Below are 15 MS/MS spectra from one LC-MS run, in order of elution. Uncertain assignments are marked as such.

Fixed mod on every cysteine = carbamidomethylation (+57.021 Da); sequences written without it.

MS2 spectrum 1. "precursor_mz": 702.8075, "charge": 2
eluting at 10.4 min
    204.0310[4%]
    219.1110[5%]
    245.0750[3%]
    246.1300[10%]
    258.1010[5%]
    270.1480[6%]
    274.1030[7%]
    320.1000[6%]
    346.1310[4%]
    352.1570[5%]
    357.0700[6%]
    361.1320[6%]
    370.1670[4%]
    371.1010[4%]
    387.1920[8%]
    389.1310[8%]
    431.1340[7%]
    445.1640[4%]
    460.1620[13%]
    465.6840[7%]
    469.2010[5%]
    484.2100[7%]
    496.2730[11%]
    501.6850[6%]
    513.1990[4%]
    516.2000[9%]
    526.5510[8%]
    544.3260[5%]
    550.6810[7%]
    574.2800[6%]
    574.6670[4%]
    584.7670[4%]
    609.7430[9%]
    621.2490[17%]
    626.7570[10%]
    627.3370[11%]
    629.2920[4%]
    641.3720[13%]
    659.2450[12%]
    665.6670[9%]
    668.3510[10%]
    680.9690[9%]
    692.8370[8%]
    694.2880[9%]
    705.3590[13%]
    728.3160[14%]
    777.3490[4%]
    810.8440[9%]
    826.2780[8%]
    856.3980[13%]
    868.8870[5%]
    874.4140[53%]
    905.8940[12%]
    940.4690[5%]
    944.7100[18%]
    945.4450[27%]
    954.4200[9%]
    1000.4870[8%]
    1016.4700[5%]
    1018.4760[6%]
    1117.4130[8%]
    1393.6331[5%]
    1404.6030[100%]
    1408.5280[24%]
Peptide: DSGEAAPDEKEEK
How sure: 90%
Modifications: none
Elemental formula: C56H89N15O27
Matched intensity: 41%
Bonds covered: 4 of 12
Measured neutral mass: 1403.600 Da
Annotated peaks:
| m/z | ion |
|---|---|
| 1404.6030 | precursor |
| 874.4140 | y7 |
| 945.4450 | y8 |
| 621.2490 | b12-NH3^2 |
| 460.1620 | b5 |
| 856.3980 | y7-H2O |
| 694.2880 | precursor-NH3^2 |
| 387.1920 | y3-H2O |
| 389.1310 | b4 |
| 274.1030 | internal SGE |
| 361.1320 | a4 |
| 1016.4700 | y9 |
| 777.3490 | y6 |
| 513.1990 | b6-H2O |

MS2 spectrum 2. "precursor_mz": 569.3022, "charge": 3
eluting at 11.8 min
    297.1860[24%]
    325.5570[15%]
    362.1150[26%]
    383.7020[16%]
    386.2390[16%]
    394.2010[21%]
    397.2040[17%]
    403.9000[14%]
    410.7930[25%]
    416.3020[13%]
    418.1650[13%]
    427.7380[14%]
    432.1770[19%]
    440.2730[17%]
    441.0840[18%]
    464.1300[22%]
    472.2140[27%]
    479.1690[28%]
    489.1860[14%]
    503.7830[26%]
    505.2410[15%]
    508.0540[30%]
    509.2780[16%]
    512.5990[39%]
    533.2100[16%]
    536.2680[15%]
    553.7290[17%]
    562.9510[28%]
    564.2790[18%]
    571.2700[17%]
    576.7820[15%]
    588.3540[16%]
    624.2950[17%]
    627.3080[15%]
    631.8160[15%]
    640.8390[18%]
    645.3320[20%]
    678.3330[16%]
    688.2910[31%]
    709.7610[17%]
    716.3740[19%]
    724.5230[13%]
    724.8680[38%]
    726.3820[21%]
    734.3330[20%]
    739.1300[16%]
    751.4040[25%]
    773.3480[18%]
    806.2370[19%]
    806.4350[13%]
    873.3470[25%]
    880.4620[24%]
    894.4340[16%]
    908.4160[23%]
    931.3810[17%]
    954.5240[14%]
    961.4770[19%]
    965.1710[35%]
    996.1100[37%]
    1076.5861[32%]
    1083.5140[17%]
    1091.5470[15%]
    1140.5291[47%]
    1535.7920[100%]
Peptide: VASPAQAQEVHDGLRK
How sure: 90%
Modifications: none
Elemental formula: C72H120N24O24
Matched intensity: 15%
Bonds covered: 4 of 15
Measured neutral mass: 1704.885 Da
Annotated peaks:
| m/z | ion |
|---|---|
| 1535.7920 | y14 |
| 512.5990 | y14^3 |
| 716.3740 | y13-NH3^2 |
| 640.8390 | y11^2 |
| 588.3540 | y5 |
| 416.3020 | y3 |

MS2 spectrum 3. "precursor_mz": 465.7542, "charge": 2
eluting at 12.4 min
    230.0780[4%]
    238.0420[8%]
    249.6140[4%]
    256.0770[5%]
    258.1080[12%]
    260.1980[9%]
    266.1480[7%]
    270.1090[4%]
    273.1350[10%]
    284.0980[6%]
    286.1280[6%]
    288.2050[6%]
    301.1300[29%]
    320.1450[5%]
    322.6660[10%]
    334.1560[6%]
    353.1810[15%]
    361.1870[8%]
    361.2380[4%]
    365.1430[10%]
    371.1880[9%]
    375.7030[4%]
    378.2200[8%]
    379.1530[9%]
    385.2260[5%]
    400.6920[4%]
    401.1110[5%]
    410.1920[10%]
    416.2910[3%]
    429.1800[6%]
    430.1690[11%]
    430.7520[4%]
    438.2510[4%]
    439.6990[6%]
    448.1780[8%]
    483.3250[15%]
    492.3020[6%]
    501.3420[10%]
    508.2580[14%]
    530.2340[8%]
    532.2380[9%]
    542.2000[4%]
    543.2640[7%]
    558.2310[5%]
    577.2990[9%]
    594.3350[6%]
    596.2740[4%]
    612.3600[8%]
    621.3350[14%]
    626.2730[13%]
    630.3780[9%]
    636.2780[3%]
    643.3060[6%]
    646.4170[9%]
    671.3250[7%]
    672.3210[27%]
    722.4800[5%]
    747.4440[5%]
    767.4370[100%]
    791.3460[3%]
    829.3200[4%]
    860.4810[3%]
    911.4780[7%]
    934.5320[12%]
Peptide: YHEQLLK
How sure: 90%
Modifications: none
Elemental formula: C43H67N11O12
Matched intensity: 34%
Bonds covered: 5 of 6
Measured neutral mass: 929.494 Da
Annotated peaks:
| m/z | ion |
|---|---|
| 767.4370 | y6 |
| 301.1300 | b2 |
| 430.1690 | b3 |
| 273.1350 | a2 |
| 501.3420 | y4 |
| 260.1980 | y2 |
| 630.3780 | y5 |
| 612.3600 | y5-H2O |
| 530.2340 | a4 |
| 671.3250 | b5 |
| 558.2310 | b4 |

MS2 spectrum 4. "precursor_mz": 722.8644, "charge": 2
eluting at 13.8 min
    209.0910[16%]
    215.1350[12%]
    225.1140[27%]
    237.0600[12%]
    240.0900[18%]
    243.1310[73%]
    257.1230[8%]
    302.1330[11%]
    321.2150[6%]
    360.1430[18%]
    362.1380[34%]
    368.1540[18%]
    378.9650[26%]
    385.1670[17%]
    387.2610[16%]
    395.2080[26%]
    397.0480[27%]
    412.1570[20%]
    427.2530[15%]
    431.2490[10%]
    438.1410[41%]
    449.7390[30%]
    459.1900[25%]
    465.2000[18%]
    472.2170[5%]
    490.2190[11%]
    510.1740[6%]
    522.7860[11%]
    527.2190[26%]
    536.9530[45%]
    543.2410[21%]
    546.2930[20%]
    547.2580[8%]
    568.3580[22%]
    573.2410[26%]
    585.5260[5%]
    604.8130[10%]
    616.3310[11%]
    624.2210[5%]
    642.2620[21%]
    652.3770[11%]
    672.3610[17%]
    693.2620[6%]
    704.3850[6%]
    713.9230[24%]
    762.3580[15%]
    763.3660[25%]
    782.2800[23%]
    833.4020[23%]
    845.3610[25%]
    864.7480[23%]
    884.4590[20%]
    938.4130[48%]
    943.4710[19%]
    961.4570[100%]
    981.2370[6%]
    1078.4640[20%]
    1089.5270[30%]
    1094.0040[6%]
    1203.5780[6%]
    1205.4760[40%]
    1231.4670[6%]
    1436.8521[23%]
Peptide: ELIQQADTGEGGVK
How sure: 90%
Modifications: none
Elemental formula: C60H101N17O24
Matched intensity: 21%
Bonds covered: 6 of 13
Measured neutral mass: 1443.714 Da
Annotated peaks:
| m/z | ion |
|---|---|
| 961.4570 | y10 |
| 243.1310 | b2 |
| 1089.5270 | y11 |
| 833.4020 | y9 |
| 546.2930 | y6 |
| 762.3580 | y8 |
| 215.1350 | a2 |

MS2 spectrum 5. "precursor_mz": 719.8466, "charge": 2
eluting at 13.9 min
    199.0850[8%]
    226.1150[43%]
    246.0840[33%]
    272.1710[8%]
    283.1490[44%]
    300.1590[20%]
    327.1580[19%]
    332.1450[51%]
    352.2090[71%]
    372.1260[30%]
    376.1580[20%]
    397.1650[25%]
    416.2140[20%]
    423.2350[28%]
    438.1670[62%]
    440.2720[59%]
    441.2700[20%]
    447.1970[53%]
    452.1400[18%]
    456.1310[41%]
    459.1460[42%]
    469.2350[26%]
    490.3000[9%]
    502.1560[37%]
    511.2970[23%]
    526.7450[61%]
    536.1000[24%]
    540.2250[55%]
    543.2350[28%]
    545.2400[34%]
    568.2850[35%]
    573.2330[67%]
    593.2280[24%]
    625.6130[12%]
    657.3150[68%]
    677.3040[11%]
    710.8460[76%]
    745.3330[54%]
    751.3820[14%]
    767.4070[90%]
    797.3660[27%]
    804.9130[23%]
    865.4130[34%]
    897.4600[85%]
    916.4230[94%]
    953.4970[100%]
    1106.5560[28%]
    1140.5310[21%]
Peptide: (ac)-ASVDAGEGQAAPAPR
How sure: 90%
Modifications: acetylation on the N-terminus
Elemental formula: C59H95N19O23
Matched intensity: 21%
Bonds covered: 6 of 14
Measured neutral mass: 1437.679 Da
Annotated peaks:
| m/z | ion |
|---|---|
| 953.4970 | y10 |
| 767.4070 | y8 |
| 710.8460 | precursor-H2O^2 |
| 423.2350 | y4-NH3 |
| 543.2350 | b6 |
| 397.1650 | b4-H2O |
| 511.2970 | y5 |
| 300.1590 | b3 |
| 272.1710 | y2 |

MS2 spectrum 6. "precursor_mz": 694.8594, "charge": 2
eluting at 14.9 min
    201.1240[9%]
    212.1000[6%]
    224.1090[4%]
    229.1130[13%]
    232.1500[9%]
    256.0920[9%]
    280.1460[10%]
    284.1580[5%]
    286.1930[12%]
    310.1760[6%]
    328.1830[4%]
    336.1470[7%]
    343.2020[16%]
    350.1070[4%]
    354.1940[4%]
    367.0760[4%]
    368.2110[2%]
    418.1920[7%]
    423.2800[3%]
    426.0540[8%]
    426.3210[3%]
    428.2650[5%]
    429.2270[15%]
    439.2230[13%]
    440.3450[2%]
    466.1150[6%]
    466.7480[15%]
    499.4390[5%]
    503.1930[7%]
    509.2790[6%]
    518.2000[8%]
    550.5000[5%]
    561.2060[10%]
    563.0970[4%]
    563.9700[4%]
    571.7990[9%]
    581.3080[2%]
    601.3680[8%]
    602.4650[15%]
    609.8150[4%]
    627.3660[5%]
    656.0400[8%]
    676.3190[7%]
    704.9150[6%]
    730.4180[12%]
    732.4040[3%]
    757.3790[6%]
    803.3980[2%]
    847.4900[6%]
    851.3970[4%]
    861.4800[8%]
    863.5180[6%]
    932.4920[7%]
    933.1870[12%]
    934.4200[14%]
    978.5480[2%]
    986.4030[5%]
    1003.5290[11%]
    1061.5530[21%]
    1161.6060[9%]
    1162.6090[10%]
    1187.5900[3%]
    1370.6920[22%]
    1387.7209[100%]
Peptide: EVVEAMEGQLKR
How sure: 90%
Modifications: none
Elemental formula: C58H101N17O20S
Matched intensity: 22%
Bonds covered: 5 of 11
Measured neutral mass: 1387.704 Da
Annotated peaks:
| m/z | ion |
|---|---|
| 1061.5530 | y9 |
| 466.7480 | y8^2 |
| 229.1130 | b2 |
| 439.2230 | b4-H2O |
| 286.1930 | y2-NH3 |
| 730.4180 | y6 |
| 201.1240 | a2 |
| 571.7990 | y10-H2O^2 |
| 601.3680 | y5 |
| 932.4920 | y8 |
| 310.1760 | b3-H2O |
| 328.1830 | b3 |

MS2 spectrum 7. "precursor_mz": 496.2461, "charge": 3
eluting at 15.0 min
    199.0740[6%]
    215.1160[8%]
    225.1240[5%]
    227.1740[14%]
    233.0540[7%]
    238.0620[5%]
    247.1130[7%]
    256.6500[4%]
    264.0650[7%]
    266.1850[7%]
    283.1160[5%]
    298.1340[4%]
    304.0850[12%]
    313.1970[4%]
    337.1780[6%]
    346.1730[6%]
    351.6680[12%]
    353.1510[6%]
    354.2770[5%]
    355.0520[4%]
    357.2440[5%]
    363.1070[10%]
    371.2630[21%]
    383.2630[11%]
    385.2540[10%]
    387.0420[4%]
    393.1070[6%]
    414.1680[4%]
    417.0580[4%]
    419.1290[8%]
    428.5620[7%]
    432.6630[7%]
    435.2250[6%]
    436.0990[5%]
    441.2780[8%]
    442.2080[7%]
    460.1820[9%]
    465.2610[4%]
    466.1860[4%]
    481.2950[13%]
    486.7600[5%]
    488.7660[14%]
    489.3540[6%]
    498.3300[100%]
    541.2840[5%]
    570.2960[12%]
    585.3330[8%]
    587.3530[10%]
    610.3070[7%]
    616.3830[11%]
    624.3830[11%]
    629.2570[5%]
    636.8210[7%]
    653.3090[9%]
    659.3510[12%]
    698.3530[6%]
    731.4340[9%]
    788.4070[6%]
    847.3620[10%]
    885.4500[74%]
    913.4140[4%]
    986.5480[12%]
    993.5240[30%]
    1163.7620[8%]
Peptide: NTADTVPFEHVTR
How sure: 90%
Modifications: none
Elemental formula: C64H99N19O22
Matched intensity: 13%
Bonds covered: 3 of 12
Measured neutral mass: 1485.716 Da
Annotated peaks:
| m/z | ion |
|---|---|
| 885.4500 | y7 |
| 788.4070 | y6 |
| 199.0740 | b2-NH3 |
| 256.6500 | y4^2 |

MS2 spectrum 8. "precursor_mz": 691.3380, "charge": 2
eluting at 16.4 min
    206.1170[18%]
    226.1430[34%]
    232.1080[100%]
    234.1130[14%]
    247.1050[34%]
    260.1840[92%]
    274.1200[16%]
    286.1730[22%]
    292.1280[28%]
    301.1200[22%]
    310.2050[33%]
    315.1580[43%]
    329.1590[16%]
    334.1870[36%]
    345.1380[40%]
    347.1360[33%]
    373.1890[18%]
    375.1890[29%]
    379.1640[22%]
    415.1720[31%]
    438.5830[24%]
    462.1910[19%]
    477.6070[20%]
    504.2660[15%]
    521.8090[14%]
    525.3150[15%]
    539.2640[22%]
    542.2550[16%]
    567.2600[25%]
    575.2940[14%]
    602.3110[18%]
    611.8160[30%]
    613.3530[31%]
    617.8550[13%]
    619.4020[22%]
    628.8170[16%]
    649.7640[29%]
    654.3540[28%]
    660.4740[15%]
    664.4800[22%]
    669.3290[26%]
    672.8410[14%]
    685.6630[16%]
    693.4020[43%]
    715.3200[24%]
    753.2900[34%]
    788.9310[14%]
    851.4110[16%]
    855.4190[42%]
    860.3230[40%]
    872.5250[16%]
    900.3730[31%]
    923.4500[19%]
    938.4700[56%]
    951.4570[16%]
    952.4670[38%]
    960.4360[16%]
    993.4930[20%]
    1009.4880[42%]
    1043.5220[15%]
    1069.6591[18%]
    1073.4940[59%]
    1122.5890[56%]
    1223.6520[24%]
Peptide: CVIASSGFQGDIK
How sure: 90%
Modifications: only the fixed ones
Elemental formula: C59H96N16O20S
Matched intensity: 17%
Bonds covered: 4 of 12
Measured neutral mass: 1380.661 Da
Annotated peaks:
| m/z | ion |
|---|---|
| 232.1080 | a2 |
| 938.4700 | y9 |
| 1122.5890 | y11 |
| 1009.4880 | y10 |
| 373.1890 | b3 |
| 602.3110 | y12-H2O^2 |
| 851.4110 | y8 |

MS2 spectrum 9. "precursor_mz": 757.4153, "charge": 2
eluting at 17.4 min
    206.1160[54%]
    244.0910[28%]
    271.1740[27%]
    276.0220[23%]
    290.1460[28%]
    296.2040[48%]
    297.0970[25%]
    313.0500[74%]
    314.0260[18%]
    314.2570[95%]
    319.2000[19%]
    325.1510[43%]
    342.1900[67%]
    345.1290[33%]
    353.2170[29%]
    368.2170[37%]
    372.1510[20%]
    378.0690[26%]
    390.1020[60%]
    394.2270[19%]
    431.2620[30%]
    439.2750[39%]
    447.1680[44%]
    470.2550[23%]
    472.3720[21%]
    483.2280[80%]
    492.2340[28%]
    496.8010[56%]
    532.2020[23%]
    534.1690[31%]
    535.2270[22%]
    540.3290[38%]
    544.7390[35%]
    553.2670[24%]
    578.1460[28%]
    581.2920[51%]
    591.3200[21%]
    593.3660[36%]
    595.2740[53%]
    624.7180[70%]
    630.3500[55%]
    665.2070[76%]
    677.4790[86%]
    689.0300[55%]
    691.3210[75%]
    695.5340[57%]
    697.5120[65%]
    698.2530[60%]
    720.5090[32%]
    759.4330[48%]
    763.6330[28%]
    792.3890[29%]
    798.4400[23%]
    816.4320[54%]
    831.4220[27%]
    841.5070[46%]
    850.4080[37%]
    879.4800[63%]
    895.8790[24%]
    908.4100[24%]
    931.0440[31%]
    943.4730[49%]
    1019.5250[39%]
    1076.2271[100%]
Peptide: KVTELM(ox)PPDLGLGK
How sure: 60%
Measured neutral mass: 1512.816 Da
Annotated peaks:
| m/z | ion |
|---|---|
| 943.4730 | y9 |

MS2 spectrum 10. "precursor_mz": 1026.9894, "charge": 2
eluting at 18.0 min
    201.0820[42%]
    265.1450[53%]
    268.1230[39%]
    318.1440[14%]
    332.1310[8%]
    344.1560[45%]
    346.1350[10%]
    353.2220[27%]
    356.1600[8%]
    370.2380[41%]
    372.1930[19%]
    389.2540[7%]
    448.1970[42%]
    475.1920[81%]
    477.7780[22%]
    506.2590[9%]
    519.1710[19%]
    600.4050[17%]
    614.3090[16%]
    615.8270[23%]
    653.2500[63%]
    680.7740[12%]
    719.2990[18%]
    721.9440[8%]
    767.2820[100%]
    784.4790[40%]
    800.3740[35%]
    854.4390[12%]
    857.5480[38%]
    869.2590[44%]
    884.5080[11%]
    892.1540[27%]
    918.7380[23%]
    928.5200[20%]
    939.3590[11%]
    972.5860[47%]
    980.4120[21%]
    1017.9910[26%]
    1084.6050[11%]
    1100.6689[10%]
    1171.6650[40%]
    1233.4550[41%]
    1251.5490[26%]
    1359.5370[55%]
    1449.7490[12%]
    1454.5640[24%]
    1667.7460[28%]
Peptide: (pyro)-QYAEEYDAQDKELVQLK
How sure: 90%
Modifications: cyclisation to pyroglutamate on the N-terminus
Elemental formula: C91H137N21O33
Matched intensity: 25%
Bonds covered: 7 of 16
Measured neutral mass: 2051.964 Da
Annotated peaks:
| m/z | ion |
|---|---|
| 767.2820 | b6 |
| 972.5860 | y8 |
| 1171.6650 | y10 |
| 857.5480 | y7 |
| 1017.9910 | precursor-H2O^2 |
| 477.7780 | y8-H2O^2 |
| 600.4050 | y5 |
| 318.1440 | a3 |
| 1449.7490 | y12 |
| 854.4390 | y14^2 |
| 346.1350 | b3 |

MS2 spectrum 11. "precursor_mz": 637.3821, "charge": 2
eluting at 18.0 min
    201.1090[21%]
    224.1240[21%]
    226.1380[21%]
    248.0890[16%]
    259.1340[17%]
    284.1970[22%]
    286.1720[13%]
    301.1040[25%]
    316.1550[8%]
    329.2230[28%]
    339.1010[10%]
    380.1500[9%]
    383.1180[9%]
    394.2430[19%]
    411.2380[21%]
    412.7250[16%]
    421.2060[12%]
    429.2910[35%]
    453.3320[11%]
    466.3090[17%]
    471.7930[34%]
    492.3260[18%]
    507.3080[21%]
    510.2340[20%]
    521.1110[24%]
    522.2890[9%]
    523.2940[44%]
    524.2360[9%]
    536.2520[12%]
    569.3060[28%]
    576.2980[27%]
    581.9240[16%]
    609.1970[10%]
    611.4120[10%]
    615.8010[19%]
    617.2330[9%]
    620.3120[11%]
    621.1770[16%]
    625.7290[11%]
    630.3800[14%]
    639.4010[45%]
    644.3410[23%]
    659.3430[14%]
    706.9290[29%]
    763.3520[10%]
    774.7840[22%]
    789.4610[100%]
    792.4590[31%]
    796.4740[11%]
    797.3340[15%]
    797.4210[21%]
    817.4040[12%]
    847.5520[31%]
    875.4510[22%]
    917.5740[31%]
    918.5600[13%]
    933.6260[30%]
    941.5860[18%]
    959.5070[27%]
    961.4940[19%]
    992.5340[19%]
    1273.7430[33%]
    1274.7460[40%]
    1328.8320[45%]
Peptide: SVGIKPVFLTGR
How sure: 90%
Modifications: none
Elemental formula: C59H100N16O15
Matched intensity: 12%
Bonds covered: 3 of 11
Measured neutral mass: 1272.750 Da
Annotated peaks:
| m/z | ion |
|---|---|
| 789.4610 | y7 |
| 917.5740 | y8 |
| 507.3080 | y9-NH3^2 |
| 941.5860 | b9 |

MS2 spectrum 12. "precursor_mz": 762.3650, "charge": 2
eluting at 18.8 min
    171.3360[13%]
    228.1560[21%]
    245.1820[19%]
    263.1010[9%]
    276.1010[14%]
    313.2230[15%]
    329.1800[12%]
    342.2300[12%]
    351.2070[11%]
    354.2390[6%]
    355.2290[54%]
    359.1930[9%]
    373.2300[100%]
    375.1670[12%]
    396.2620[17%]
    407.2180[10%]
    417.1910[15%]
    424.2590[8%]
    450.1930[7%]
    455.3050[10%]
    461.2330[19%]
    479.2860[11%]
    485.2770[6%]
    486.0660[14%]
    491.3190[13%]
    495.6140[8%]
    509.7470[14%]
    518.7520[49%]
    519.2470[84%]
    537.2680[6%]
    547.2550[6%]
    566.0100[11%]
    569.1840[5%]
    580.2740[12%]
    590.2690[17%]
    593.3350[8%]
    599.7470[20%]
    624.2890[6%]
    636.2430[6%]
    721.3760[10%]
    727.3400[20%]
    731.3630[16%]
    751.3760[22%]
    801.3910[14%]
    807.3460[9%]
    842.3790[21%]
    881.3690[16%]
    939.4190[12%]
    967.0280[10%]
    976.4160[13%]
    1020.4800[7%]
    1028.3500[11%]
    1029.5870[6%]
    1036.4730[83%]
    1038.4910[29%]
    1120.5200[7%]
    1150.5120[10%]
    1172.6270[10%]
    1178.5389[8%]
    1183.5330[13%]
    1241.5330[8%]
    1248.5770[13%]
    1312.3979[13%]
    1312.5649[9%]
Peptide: VIAGM(ox)PPDFGFGSGR
How sure: 90%
Modifications: oxidation on M5
Elemental formula: C68H102N18O20S
Matched intensity: 21%
Bonds covered: 6 of 14
Measured neutral mass: 1522.715 Da
Annotated peaks:
| m/z | ion |
|---|---|
| 1036.4730 | y10 |
| 518.7520 | y10^2 |
| 842.3790 | y8 |
| 727.3400 | y7 |
| 509.7470 | y10-H2O^2 |
| 1183.5330 | y11 |
| 939.4190 | y9 |
| 580.2740 | y6 |

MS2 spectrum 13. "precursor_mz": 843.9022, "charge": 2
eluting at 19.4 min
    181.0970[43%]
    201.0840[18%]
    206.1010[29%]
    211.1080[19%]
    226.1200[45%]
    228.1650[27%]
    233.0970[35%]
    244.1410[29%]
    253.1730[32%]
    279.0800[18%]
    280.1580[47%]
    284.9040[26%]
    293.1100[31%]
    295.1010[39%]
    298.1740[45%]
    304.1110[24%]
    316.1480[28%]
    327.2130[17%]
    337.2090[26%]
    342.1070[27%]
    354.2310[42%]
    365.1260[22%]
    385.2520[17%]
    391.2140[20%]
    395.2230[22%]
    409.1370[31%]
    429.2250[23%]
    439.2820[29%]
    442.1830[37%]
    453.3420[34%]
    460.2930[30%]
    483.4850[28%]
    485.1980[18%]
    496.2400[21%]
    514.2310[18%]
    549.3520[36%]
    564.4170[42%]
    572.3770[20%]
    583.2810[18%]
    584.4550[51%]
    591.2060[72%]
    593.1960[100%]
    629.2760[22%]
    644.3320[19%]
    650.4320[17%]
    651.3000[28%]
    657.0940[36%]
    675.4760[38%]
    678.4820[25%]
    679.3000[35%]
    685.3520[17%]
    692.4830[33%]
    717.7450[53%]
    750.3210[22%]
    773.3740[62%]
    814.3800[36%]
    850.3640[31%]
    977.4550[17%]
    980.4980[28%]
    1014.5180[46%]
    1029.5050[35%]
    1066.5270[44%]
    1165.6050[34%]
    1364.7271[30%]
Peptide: CYPTVSDEYLAAVAK
How sure: 60%
Measured neutral mass: 1685.790 Da
Annotated peaks:
| m/z | ion |
|---|---|
| 1066.5270 | y10 |
| 1165.6050 | y11 |
| 572.3770 | y6 |

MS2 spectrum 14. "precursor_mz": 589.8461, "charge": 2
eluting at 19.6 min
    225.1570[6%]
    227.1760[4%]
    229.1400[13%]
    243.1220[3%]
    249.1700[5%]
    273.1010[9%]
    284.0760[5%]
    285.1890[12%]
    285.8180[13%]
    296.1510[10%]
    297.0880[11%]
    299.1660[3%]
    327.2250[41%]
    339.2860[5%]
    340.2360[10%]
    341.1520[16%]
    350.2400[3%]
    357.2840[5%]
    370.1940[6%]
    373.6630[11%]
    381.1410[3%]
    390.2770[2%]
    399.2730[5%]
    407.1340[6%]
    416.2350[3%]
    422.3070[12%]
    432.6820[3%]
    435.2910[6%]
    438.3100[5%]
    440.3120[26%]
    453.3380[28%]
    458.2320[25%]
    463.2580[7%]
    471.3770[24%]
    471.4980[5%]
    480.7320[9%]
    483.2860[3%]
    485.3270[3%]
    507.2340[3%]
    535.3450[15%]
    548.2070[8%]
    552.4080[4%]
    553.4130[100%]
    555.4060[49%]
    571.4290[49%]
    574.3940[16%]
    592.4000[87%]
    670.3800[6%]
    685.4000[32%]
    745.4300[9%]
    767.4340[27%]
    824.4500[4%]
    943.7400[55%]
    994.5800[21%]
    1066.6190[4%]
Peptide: LAGLGPLVDPAR
How sure: 90%
Modifications: none
Elemental formula: C53H91N15O15
Matched intensity: 7%
Bonds covered: 4 of 11
Measured neutral mass: 1177.678 Da
Annotated peaks:
| m/z | ion |
|---|---|
| 767.4340 | y7 |
| 458.2320 | y4 |
| 670.3800 | y6 |
| 824.4500 | y8 |

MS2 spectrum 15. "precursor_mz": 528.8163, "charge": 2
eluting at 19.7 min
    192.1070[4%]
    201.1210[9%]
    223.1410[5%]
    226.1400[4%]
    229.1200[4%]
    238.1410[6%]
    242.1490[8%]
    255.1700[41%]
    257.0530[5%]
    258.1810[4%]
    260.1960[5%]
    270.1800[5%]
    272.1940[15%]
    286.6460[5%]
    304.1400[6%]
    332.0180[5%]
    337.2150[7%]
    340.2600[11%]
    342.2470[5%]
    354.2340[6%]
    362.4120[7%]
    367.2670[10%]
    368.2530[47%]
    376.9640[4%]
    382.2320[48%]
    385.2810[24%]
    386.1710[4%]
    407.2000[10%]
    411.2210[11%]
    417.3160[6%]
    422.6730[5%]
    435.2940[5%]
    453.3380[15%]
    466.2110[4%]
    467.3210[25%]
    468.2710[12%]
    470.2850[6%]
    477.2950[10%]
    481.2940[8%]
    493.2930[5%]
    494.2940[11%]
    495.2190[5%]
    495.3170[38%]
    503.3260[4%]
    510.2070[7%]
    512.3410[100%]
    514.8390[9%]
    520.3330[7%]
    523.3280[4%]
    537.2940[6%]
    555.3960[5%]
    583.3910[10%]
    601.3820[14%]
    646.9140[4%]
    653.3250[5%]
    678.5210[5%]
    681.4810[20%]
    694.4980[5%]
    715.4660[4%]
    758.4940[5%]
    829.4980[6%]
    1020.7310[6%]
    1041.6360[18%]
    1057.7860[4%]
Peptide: VEAGVVELLK
How sure: 90%
Modifications: none
Elemental formula: C48H85N11O15
Matched intensity: 7%
Bonds covered: 3 of 9
Measured neutral mass: 1055.618 Da
Annotated peaks:
| m/z | ion |
|---|---|
| 601.3820 | y5 |
| 583.3910 | y5-H2O |
| 201.1210 | a2 |
| 537.2940 | b6-H2O |
| 470.2850 | y9-H2O^2 |
| 260.1960 | y2 |
| 229.1200 | b2 |

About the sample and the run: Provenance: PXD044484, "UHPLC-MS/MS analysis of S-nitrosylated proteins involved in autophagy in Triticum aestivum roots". This sample is of Triticum aestivum origin. Experimental condition: strain: Kazanskaya Yubileinaya; material: root tips; extract: water-soluble proteins, in-gel trypsin digest of excised gel band. Protein digestion was performed with trypsin. Analysis was carried out on timsTOF Pro 2.